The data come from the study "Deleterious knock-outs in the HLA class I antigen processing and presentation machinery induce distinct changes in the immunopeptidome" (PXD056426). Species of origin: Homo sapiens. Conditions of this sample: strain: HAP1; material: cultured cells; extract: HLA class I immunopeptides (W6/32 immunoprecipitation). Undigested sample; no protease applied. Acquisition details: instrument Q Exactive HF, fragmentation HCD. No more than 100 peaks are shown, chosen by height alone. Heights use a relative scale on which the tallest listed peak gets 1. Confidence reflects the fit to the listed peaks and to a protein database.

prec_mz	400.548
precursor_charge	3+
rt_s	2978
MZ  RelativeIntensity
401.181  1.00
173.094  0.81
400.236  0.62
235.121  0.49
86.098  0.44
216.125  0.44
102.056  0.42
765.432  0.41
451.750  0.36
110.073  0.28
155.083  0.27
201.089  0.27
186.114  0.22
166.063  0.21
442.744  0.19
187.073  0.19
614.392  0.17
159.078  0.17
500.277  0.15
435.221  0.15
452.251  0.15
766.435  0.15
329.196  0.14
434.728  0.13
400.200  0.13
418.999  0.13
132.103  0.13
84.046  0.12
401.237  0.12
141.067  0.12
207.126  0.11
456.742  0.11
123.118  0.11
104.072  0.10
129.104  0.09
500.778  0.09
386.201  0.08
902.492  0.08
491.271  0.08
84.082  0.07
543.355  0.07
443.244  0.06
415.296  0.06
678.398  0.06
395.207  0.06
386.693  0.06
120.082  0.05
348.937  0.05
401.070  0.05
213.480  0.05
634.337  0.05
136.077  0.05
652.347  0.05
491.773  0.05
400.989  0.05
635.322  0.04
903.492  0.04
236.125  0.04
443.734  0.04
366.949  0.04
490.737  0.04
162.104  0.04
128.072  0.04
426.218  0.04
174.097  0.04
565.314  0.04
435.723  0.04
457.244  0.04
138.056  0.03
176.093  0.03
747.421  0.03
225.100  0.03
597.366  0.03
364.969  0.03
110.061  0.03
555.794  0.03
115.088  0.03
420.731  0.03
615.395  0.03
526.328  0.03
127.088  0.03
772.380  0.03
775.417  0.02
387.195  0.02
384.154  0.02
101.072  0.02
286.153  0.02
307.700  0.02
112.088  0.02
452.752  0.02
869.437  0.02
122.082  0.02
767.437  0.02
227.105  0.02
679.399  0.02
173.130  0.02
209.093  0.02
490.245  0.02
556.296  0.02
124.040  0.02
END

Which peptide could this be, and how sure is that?
AEPHSLRYNL (confidence 99%)

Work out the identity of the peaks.
84.046  imm E-H2O
86.098  imm L/I
102.056  imm E
110.073  imm H
112.088  imm R-NH3
132.103  y1
136.077  imm Y
173.094  a2
174.097  a2 13C
201.089  b2
442.744  y7-H2O++
443.244  y7-H2O++ 13C
451.750  y7++
452.251  y7++ 13C
452.752  y7++ 13C2
491.271  y8-H2O++
491.773  y8-H2O++ 13C
500.277  y8++
500.778  y8++ 13C
555.794  y9-H2O++
556.296  y9-H2O++ 13C
565.314  y4
635.322  b6
678.398  y5
679.399  y5 13C
747.421  y6-H2O
765.432  y6
766.435  y6 13C
767.437  y6 13C2
902.492  y7
903.492  y7 13C

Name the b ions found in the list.
b2 and b6.